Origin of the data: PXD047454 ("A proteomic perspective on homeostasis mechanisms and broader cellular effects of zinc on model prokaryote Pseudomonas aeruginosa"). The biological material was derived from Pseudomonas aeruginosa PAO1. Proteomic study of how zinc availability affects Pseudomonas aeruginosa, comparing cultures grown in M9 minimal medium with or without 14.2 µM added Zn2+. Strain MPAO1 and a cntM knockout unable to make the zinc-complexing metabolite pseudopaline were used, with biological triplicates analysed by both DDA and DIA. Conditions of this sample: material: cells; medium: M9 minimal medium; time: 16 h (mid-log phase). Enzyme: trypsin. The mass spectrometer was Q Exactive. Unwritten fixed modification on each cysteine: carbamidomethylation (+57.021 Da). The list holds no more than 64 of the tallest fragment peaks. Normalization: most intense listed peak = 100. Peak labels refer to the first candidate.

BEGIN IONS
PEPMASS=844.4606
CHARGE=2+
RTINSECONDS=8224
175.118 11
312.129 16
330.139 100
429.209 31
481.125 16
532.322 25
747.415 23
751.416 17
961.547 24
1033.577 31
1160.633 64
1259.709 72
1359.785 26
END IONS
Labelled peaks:
175.12	y1
532.32	y4
747.42	y6
961.55	y8
1160.63	y10
1259.71	y11
330.14	b3
429.21	b4
312.13	b3-H2O
Likeliest peptide: NSQVVQATLSQPLFR
Est. probability: 99%
Not ruled out: none
PTMs: none
Molecular formula: C74H122N22O23
Matched intensity: 80%
Measured neutral mass: 1686.907 Da
Order taken from the database: N1-Q3, Q6-A7, T8-L9, S10-Q11, P12-F14